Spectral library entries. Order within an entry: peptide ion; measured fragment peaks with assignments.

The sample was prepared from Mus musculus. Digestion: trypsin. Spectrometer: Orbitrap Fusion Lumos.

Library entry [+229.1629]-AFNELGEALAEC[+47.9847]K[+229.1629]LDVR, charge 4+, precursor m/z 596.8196
102.055 9 immonium E
120.081 4 immonium F
175.119 32 y1
187.071 12 internal GE
230.170 18 intact tag
258.109 8 internal GEA
274.187 86 y2
301.207 12 b1
313.244 21
337.671 4
346.184 4
371.207 4 y3-H2O
389.214 40 y3
427.287 4
430.282 24 y5²⁺
431.237 4
448.276 15 b2
476.004 9
498.287 4
502.299 25 y4
505.779 4 y6²⁺
509.259 6 internal C[+47.9847]K[+229.1629]
556.329 8
562.319 38 b3
569.361 7
586.376 23 internal K[+229.1629]LD
627.366 14
663.366 20 a4
691.361 100 b4
709.339 5 internal AEC[+47.9847]K[+229.1629]
737.370 5 internal C[+47.9847]K[+229.1629]LD
740.451 6
804.445 14 b5
822.422 4
861.466 14 b6
937.451 4
990.509 7 b7
997.551 4
1010.549 6 y6
1061.545 5 b8
Conf.: highly likely

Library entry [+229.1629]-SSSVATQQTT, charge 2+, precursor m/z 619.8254
101.071 9 immonium Q
120.065 6 y1
185.092 12
203.103 11 y2-H2O
212.103 11 internal TQ-H2O
213.087 7
221.113 10 y2
230.113 17 internal TQ
230.170 8 intact tag
240.098 8
249.052 7
257.124 6 internal QQ
296.124 9
313.151 8
314.135 10
331.161 12 y3-H2O
331.190 7
341.146 8
358.172 5 internal TQQ
372.708 18
381.221 11
381.713 9
436.737 12
491.266 29 b3
492.253 6
562.340 16 a4
572.324 7 b4-H2O
590.334 82 b4
633.377 6 a5
661.371 100 b5
718.393 7
734.424 7 a6
744.409 23 b6-H2O
762.419 53 b6
779.445 11
862.482 10 a7
872.467 15 b7-H2O
890.477 41 b7
907.503 7
1018.536 14 b8
Conf.: almost certain

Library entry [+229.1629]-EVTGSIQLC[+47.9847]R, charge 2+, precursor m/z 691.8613
158.092 2 y1-NH3
175.119 100 y1
178.325 3
230.170 6 intact tag
244.140 5
326.113 57 y2
331.218 4 a1
336.097 2
357.224 6
359.213 15 b1
376.276 2
430.286 5 a2
439.197 19 y3
458.281 16 b2
468.256 2
549.245 11 y4-H2O
550.229 16 y4-NH3
559.329 11 b3
567.256 2 y4
616.350 12 b4
641.869 3
642.362 4
650.875 20
675.387 11 a5
685.372 9 b5-H2O
703.382 46 b5
770.461 3
788.471 11 a6
798.455 11 b6-H2O
816.466 23 b6
833.492 7
916.529 8 a7
926.513 3 b7-H2O
944.524 48 b7
1029.613 3 a8
1040.582 2 b8-NH3
1057.607 21 b8
1083.624 3
1100.649 7
1126.629 7
Conf.: highly likely

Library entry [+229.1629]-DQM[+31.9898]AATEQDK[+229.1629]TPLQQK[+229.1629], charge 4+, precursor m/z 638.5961
178.323 35
183.149 22
230.170 100 intact tag
288.203 18
307.694 15
310.649 37
318.646 18
345.197 17 b1
346.168 19
376.276 77 y1
473.255 59 b2
487.308 27 y2-NH3
504.334 74 y2
606.346 21
615.366 28 y3-NH3
615.676 21
620.291 31
629.350 16
632.393 51 y3
636.286 63 b3
650.921 26 y7²⁺
679.328 15 a4
691.328 24
707.323 55 b4
708.434 28 y8²⁺
744.382 20
762.365 18
772.463 29 y9²⁺
772.959 32 y9²⁺ 13C
778.360 63 b5
813.900 21
837.482 22
842.529 47 y5
843.521 21
855.423 18 b11²⁺
861.397 15 b6-H2O
878.459 22
878.958 47
887.507 19 y11²⁺
888.003 49
Conf.: highly likely

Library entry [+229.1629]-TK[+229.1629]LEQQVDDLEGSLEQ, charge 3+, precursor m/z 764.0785
147.076 24 y1
230.170 8 intact tag
240.098 6
241.082 15
243.134 5 internal LE
258.108 24 y2-H2O
276.119 5 y2
376.275 5
401.283 4 b3²⁺
465.805 9 b4²⁺
529.834 11 b5²⁺
579.865 8
593.863 29 b6²⁺
629.400 4
643.397 15 b7²⁺
700.911 25 b8²⁺
749.914 8 b9-NH3²⁺
758.424 100 b9²⁺
767.370 5
767.621 5
771.872 12
772.123 14
772.374 14
800.968 5
801.469 6
814.966 20 b10²⁺
815.467 32 b10²⁺ 13C
865.991 4
879.486 20 b11²⁺
879.988 26 b11²⁺ 13C
907.997 15 b12²⁺
908.499 21 b12²⁺ 13C
930.601 5 b4
934.003 4
937.516 5
938.018 8
942.508 21 b13-H2O²⁺
943.009 34 b13-NH3²⁺
951.512 8 b13²⁺
952.014 12 b13²⁺ 13C
Conf.: almost certain